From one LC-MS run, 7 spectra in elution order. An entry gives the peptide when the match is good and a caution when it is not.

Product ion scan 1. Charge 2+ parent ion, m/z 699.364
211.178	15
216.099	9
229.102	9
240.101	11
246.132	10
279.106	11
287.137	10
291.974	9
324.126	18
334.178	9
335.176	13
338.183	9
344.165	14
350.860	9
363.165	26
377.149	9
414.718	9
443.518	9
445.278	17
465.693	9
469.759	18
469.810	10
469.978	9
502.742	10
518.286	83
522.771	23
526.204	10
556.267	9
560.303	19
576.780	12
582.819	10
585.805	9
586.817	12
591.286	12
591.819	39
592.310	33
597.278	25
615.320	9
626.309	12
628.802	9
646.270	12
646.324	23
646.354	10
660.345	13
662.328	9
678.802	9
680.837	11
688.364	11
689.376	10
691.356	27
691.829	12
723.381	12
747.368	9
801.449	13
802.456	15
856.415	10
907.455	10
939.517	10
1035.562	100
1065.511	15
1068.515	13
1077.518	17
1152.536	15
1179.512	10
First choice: [+57.0215]-SAFPHLQDAQVK, probability 0.70
Peak identities: {"b2": 216.099, "a3": 335.176, "b3": 363.165, "y4": 445.278, "y8 2+": 469.759, "y9 2+": 518.286, "y5": 560.303, "b10 2+": 576.780, "y10-H2O 2+": 582.819, "int PHLQD": 591.286, "y10 2+": 591.819, "b5": 597.278, "b11 2+": 626.309, "int PHLQDA": 662.328, "y6": 688.364, "y7": 801.449, "y9": 1035.562, "b10": 1152.536}

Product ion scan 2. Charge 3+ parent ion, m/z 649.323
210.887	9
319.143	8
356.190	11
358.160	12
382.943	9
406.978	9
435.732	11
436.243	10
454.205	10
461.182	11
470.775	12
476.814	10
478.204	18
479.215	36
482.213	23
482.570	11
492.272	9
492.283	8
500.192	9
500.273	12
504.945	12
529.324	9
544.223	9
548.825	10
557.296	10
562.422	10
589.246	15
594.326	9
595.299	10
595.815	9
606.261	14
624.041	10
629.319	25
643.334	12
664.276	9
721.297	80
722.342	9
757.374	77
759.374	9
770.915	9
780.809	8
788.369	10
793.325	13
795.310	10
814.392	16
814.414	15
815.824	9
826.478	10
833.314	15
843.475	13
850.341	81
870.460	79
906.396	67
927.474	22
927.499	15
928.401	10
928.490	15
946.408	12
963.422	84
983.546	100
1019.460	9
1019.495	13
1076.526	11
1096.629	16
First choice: no peptide assigned

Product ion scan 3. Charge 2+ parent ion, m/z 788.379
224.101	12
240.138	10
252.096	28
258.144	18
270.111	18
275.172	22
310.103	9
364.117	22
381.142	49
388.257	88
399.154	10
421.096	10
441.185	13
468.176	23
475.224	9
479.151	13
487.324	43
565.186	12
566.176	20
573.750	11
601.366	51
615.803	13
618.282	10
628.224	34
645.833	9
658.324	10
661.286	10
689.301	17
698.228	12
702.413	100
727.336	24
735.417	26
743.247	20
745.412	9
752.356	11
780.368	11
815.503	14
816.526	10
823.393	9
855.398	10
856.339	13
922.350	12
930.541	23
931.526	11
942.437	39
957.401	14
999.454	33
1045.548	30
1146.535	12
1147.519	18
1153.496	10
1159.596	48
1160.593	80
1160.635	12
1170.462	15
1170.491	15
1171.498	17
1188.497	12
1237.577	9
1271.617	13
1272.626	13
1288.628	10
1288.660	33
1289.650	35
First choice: [+57.0215]-ETENDDLTNVIQK, probability 0.70
Peak identities: {"y2-NH3": 258.144, "b2-H2O": 270.111, "y2": 275.172, "y3": 388.257, "b3-H2O": 399.154, "y4": 487.324, "y5": 601.366, "b5-H2O": 628.224, "y6": 702.413, "b6-H2O": 743.247, "y7": 815.503, "b7-H2O": 856.339, "y8": 930.541, "y9": 1045.548, "y10": 1159.596, "b10-H2O": 1170.491, "b10-NH3": 1171.498, "b10": 1188.497, "y11-NH3": 1271.617, "y11-NH3 isotope": 1272.626, "y11": 1288.628}

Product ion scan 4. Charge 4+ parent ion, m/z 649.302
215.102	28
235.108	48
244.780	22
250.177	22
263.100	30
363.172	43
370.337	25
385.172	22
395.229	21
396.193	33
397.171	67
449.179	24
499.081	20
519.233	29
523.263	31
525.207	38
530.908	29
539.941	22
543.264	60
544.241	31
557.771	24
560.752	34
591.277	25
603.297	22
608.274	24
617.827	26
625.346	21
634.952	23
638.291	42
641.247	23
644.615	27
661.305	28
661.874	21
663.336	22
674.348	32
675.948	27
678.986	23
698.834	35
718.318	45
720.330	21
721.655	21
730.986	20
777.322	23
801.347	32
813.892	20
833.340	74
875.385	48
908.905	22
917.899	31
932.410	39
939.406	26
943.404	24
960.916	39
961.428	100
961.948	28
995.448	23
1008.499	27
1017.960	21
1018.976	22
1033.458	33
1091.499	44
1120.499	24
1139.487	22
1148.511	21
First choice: QAVDFLSNEGHIYSTVDDDH[+57.0215]FK, probability 0.30; else QAVDFLSNEGHIYSTVDDD[+57.0215]HFK, probability 0.10
Peak identities, assuming the first: {"b4-H2O": 396.193, "b4-NH3": 397.171, "y13 3+": 530.908, "b5-H2O": 543.264, "b5-NH3": 544.241, "y9 2+": 560.752, "y4": 603.297, "b6": 674.348, "y11 2+": 698.834, "y5": 718.318, "y6": 833.340, "y15-NH3 2+": 908.905, "y7": 932.410, "y16 2+": 960.916, "y8": 1033.458, "y9": 1120.499, "y19-H2O 2+": 1139.487, "y19 2+": 1148.511}

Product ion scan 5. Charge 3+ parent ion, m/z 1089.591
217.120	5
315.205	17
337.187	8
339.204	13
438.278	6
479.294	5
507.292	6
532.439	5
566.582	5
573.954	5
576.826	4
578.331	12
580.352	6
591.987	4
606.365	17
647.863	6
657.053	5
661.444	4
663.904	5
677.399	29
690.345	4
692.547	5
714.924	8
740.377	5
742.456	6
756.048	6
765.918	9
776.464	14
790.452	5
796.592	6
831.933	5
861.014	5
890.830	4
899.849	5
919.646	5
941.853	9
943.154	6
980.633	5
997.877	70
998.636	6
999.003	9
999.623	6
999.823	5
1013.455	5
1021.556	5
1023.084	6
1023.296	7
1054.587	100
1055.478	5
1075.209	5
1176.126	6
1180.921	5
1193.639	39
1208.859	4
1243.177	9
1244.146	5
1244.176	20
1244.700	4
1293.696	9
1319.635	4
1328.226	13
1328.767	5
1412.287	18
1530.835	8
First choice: VAPAPAAVVPPTGPGMAPVPTGVFTD[+57.0215]IPISNIR, probability 0.20; else VAPAPAAVVPPTGPGM[+57.0215]APVPTGVFTDIPISNIR, probability 0.10
Peak identities, assuming the first: {"b4": 339.204, "b6": 507.292, "b7": 578.331, "b8": 677.399, "b9": 776.464, "y19 2+": 1021.556}

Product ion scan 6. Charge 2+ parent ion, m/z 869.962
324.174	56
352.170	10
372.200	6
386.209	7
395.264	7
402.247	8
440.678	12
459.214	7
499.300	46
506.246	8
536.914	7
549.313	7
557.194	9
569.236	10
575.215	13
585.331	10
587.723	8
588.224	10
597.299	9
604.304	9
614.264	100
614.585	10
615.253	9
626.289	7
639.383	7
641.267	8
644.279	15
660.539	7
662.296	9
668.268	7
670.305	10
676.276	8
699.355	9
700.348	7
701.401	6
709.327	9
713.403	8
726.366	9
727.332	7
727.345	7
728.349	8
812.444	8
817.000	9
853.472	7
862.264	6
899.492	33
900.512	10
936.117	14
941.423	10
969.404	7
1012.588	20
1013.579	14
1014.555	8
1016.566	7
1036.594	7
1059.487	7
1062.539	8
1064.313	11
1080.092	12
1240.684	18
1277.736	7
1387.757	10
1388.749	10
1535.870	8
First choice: [+57.0215]-FFFDILSVVDLNPR, probability 0.75
Peak identities: {"a2": 324.174, "b2": 352.170, "y3": 386.209, "y4": 499.300, "y5-NH3": 597.299, "b4": 614.264, "a5": 699.355, "b5-H2O": 709.327, "y6": 713.403, "b5": 727.345, "y8": 899.492, "y9": 1012.588, "y11": 1240.684, "y12": 1387.757, "y12 isotope": 1388.749}

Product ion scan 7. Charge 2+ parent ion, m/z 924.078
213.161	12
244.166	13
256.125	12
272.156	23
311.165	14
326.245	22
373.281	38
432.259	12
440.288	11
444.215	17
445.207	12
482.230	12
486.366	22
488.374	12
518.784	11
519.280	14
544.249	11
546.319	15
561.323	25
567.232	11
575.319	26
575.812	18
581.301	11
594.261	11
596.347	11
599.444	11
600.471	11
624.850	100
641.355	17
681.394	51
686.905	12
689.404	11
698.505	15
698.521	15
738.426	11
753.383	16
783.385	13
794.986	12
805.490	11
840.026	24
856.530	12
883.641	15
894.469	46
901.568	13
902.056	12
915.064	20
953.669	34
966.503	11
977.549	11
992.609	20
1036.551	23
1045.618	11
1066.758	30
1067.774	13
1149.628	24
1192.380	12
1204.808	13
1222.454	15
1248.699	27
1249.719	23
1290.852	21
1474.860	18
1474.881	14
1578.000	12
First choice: [+57.0215]-LTGDLSHLAAIVILLLK, probability 0.50
Peak identities: {"int IV": 213.161, "a2": 244.166, "b2": 272.156, "b3-H2O": 311.165, "int IVI": 326.245, "y3": 373.281, "b4": 444.215, "y4": 486.366, "b10 2+": 518.784, "b11 2+": 575.319, "y5": 599.444, "b12 2+": 624.850, "b13 2+": 681.394, "y6": 698.521, "b8": 894.469, "precursor-H2O 2+": 915.064, "y9": 953.669, "b10": 1036.551, "y10": 1066.758, "b11": 1149.628, "b12": 1248.699, "y12": 1290.852, "b14": 1474.860}

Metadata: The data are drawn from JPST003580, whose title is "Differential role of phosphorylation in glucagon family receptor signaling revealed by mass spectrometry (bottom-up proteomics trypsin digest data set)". Sample source (organism): Homo sapiens. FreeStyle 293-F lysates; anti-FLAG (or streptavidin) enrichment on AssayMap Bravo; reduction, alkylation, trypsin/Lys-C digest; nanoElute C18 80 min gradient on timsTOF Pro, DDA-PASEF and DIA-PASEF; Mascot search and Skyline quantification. The sample: strain: FreeStyle 293-F; material: cells; treatment: glucagon (1-29); dose: 1 µM; time: 10 min. The digestion used trypsin.